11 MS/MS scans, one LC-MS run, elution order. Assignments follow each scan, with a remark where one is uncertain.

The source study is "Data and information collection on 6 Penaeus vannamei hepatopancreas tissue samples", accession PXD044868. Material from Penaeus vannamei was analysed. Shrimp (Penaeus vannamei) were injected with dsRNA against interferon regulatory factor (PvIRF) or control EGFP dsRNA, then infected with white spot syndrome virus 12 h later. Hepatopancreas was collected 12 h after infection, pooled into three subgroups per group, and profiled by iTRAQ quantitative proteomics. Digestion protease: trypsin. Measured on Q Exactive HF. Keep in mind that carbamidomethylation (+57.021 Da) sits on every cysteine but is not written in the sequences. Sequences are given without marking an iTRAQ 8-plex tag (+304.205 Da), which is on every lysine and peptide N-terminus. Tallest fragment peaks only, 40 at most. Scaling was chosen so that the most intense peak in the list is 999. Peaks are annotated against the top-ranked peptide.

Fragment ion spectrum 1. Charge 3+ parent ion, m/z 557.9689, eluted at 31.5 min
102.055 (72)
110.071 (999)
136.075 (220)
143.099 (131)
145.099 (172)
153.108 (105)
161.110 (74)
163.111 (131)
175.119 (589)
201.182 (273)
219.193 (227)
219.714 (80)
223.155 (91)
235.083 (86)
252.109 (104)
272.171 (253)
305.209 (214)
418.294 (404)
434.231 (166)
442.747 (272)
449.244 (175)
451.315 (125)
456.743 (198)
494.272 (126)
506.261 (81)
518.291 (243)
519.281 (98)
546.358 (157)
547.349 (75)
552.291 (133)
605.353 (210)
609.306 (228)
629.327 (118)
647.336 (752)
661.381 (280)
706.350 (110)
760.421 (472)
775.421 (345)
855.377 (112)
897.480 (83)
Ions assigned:
y1 +R: 175.119
y4 +TLE: 518.291
y5 +E: 647.336
y6 +I: 760.421
y7 +H: 897.480
y7^2+: 449.244
y8^2+ +N: 506.261
b1 +L: 418.294
b2 +Q: 546.358
b3 +N[Deamidated]: 661.381
b4 +N: 775.421
b5^2+ +H: 456.743
y5-H2O: 629.327
p-NH3^3+: 552.291
internal-NH: 252.109
immonium E: 102.055
immonium H: 110.071
Proposed peptide: LQN[Deamidated]NHIETLER - 95%
Molecular formula: C64[13C]7H118N21[15N]O24; Calculated mass: 1670.8895 Da; Precursor error: -2.7 ppm; Protein match: Leucine rich repeat only protein 3 (A0A2R3SJZ5); Position in protein: 248-258

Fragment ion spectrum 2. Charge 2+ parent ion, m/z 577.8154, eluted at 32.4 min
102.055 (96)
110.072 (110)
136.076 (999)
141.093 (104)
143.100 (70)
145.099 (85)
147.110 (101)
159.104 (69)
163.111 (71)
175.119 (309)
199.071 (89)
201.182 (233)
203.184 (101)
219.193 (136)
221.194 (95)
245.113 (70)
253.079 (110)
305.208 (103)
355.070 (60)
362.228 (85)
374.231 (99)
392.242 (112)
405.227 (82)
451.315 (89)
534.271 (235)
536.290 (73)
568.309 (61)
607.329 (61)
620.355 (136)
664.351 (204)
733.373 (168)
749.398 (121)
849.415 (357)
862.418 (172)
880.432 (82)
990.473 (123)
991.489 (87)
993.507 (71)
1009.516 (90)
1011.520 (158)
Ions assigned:
y1 +R: 175.119
y3 +MV: 405.227
y4 +E: 534.271
b1 +S: 392.242
b3 +LD: 620.355
b4 +E: 749.398
b5 +M: 880.432
b5-H2O: 862.418
p-H2O^2+: 568.309
immonium E: 102.055
Proposed peptide: SLDEMVR selected as M+1 - 98%
Molecular formula: C41[13C]7H84N13[15N]O16S; Calculated mass: 1152.6116 Da; Protein match: GAR domain-containing protein (C7M84_000457, A0A423TWI2); Position in protein: 73-79

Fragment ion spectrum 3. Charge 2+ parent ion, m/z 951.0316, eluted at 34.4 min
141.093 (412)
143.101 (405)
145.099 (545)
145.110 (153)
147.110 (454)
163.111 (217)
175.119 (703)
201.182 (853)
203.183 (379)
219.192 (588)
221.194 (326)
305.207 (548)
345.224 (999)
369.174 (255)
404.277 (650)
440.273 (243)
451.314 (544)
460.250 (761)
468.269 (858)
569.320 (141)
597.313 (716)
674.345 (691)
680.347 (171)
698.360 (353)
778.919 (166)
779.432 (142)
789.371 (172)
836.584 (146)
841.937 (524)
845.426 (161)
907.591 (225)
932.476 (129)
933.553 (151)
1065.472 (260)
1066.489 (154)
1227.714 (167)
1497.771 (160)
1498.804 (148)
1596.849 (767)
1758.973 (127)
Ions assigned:
y1 +R: 175.119
y3 +VA: 345.224
y4 +D: 460.250
y6 +VD: 674.345
y7 +D: 789.371
y9 +FE: 1065.472
y10 +K: 1497.771
b1 +V: 404.277
b2 +K: 836.584
b5 +FED: 1227.714
b8^2+ +VDD: 778.919
Proposed peptide: VKFEDVDDVAR - 99%
Molecular formula: C70[13C]14H137N21[15N]2O26; Calculated mass: 1900.0516 Da; Precursor error: -1.5 ppm

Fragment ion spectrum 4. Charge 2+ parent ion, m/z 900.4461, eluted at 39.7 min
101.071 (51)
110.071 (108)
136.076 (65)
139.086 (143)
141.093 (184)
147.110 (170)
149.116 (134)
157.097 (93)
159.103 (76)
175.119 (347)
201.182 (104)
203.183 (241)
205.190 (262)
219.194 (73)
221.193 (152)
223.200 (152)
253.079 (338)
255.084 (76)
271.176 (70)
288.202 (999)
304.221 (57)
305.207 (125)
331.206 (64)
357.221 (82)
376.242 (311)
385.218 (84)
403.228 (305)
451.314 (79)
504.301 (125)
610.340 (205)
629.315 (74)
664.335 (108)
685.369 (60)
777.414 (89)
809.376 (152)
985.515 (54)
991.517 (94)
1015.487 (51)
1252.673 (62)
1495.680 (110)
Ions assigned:
y1 +R: 175.119
y2 +I: 288.202
y3 +N[Deamidated]: 403.228
y6 +QYD: 809.376
b1 +A: 376.242
b2 +Q: 504.301
b3 +C: 664.335
b4 +I: 777.414
b6 +VD: 991.517
y2-NH3: 271.176
y3-H2O: 385.218
b10-NH3: 1495.680
immonium Q: 101.071
immonium Y: 136.076
Proposed peptide: AQCIVDQYDN[Deamidated]IR - 99%
Molecular formula: C69[13C]7H122N21[15N]O26S; Calculated mass: 1798.8827 Da; Precursor error: -2.8 ppm; Protein match: Endothelin-converting enzyme 1 (C7M84_021305, A0A3R7LPK0); Position in protein: 670-681

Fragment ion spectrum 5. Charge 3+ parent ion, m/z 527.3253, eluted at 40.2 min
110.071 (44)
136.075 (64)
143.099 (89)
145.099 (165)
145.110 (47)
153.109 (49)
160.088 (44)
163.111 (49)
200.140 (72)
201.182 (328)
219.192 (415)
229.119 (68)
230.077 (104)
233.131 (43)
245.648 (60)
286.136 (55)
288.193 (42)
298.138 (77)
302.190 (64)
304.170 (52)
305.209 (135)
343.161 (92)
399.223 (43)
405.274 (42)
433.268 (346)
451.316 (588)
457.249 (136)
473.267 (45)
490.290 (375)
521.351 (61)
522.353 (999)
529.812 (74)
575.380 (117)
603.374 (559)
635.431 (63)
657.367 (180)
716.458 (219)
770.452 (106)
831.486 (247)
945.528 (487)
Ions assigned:
y1 +K: 451.316
y2 +A: 522.353
y3 +I: 635.431
b1 +Q: 433.268
b2 +G: 490.290
b3 +L: 603.374
b4 +L: 716.458
b5 +D: 831.486
b6 +N: 945.528
b2-NH3: 473.267
a1: 405.274
a3: 575.380
internal-LD: 229.119
internal-DN: 230.077
internal-LDN: 343.161
internal-GLLD: 399.223
tag ion: 305.209
Proposed peptide: QGLLDNIAK - 99%
Molecular formula: C56[13C]14H122N18[15N]2O20; Calculated mass: 1578.9555 Da; Precursor error: -0.9 ppm

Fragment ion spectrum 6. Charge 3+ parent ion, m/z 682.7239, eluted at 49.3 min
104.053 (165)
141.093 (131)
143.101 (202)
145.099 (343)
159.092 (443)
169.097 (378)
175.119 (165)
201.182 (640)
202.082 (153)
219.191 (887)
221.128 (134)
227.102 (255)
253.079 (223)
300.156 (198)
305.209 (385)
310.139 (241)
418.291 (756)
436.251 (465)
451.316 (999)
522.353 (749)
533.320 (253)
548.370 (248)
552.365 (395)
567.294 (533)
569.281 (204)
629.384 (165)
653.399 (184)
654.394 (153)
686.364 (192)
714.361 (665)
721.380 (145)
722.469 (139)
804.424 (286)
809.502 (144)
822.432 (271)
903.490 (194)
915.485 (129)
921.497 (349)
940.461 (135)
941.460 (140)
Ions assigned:
y1 +K: 451.316
y2 +T: 552.365
y4 +GL: 722.469
y5 +S: 809.502
b1 +I: 418.291
b2 +D: 533.320
b4 +MG: 721.380
b5 +T: 822.432
b6 +V: 921.497
b5-H2O: 804.424
b6-H2O: 903.490
immonium M: 104.053
Proposed peptide: IDMGTVPAFSGLTK selected as M+1 - 99%
Molecular formula: C78[13C]14H153N21[15N]2O26S; Calculated mass: 2044.1488 Da; Protein match: 4F2 cell-surface antigen heavy chain (C7M84_018064, A0A3R7PZ26); Position in protein: 34-47

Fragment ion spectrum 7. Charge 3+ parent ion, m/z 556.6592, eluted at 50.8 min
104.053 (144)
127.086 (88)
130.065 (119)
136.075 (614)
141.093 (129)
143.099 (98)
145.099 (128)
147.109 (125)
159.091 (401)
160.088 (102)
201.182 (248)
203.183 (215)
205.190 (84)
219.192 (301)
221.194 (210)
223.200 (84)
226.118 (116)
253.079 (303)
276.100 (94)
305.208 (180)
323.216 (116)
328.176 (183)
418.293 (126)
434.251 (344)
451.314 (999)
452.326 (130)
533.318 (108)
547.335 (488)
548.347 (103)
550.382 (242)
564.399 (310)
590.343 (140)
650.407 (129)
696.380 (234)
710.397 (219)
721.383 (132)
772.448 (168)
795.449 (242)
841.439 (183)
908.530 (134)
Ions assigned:
y1 +K: 451.314
y2 +V: 550.382
b1 +E: 434.251
b2 +I: 547.335
b3 +Y: 710.397
b4 +M: 841.439
immonium M: 104.053
immonium Y: 136.075
tag ion: 305.208
Proposed peptide: EIYMYLVK selected as M+1 - 99%
Molecular formula: C65[13C]14H127N15[15N]2O19S; Calculated mass: 1665.9625 Da; Protein match: Lectin A isoform 1 (C7M84_010519, A0A3R7M3U8); Position in protein: 55-62

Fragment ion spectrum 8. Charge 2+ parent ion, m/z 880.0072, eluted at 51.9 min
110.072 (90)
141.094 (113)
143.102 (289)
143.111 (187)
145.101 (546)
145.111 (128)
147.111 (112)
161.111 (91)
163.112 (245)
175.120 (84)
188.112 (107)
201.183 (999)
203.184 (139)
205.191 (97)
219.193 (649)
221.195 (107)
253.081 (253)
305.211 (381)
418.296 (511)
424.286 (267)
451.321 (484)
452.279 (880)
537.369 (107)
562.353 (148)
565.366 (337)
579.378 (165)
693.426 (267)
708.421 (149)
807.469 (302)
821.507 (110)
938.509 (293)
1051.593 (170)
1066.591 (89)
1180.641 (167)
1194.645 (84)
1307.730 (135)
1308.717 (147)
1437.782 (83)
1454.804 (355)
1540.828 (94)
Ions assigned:
y1 +K: 451.321
y2 +Q: 579.378
y3 +E: 708.421
y4 +L: 821.507
y6 +NM: 1066.591
y7 +Q: 1194.645
y8 +L: 1307.730
b1 +F: 452.279
b2 +L: 565.366
b3 +Q: 693.426
b4 +N: 807.469
b5 +M: 938.509
b6 +L: 1051.593
b7 +E: 1180.641
y2-NH3: 562.353
a1: 424.286
a2: 537.369
tag ion: 305.211
Proposed peptide: FLQNMLEQK - 99%
Molecular formula: C65[13C]14H131N19[15N]2O21S; Calculated mass: 1757.9960 Da; Precursor error: +2.2 ppm

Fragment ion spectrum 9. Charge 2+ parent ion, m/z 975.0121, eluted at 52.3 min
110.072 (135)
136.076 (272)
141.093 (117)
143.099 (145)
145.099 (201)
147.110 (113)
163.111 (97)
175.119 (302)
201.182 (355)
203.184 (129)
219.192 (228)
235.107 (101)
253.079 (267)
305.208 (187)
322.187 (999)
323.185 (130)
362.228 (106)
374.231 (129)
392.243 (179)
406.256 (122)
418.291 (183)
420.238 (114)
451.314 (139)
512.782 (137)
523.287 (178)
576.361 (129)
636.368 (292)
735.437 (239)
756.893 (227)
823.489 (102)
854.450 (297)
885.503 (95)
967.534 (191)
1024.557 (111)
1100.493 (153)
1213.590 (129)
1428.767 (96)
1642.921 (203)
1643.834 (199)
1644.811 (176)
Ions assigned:
y1 +R: 175.119
y2 +F: 322.187
y10: 1100.493
y11 +I: 1213.590
b1 +S: 392.243
b2 +M: 523.287
b3 +L: 636.368
b4 +V: 735.437
immonium Y: 136.076
Proposed peptide: SMLVISGGEGYIDFR selected as M+1 - 99%
Molecular formula: C80[13C]7H138N21[15N]O26S; Calculated mass: 1947.0079 Da; Protein match: JNK-interacting protein 3 (C7M84_007113, A0A3R7QCD3); Position in protein: 1204-1218

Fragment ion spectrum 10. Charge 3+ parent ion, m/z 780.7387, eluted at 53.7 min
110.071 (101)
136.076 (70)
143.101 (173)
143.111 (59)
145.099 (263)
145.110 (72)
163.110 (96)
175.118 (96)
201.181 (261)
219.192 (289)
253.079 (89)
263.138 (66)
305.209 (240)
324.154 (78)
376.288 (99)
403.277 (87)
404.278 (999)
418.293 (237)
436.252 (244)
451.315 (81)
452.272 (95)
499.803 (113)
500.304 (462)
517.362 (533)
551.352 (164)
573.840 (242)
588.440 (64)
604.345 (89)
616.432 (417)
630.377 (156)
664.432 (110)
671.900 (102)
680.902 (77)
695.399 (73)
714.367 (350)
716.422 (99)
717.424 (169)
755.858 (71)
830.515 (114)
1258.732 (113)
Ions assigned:
y1 +R: 175.118
y5: 714.367
y12^2+: 755.858
b1 +M: 436.252
b3 +PA: 604.345
b4 +L: 717.424
b5 +L: 830.515
Proposed peptide: MPALLPPEVQMDPQWQR - 75%

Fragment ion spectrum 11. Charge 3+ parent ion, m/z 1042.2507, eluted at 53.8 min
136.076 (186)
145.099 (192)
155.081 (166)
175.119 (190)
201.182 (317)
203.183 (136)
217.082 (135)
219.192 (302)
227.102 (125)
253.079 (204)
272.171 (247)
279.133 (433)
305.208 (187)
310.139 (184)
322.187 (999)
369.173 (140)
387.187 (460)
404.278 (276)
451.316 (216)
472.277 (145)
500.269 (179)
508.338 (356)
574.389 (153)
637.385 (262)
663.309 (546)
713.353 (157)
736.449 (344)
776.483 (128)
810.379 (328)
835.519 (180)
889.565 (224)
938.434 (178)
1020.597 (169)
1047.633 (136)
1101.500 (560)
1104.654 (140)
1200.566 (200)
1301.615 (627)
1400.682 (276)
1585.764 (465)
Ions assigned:
y1 +K: 451.316
y2 +G: 508.338
y3 +E: 637.385
y4 +V: 736.449
y5 +V: 835.519
y7 +NA: 1020.597
b1 +V: 404.278
b3 +GI: 574.389
b5 +TT: 776.483
b6 +I: 889.565
b8 +GT: 1047.633
b9 +G: 1104.654
immonium Y: 136.076
Proposed peptide: VGITTIGTGPETIEGPLYNAVVEGK selected as M+1 - 99%
Molecular formula: C126[13C]14H231N33[15N]2O44; Calculated mass: 3122.7325 Da; Protein match: Phosphoglycolate phosphatase (C7M84_024263, A0A3R7Q051); Position in protein: 123-147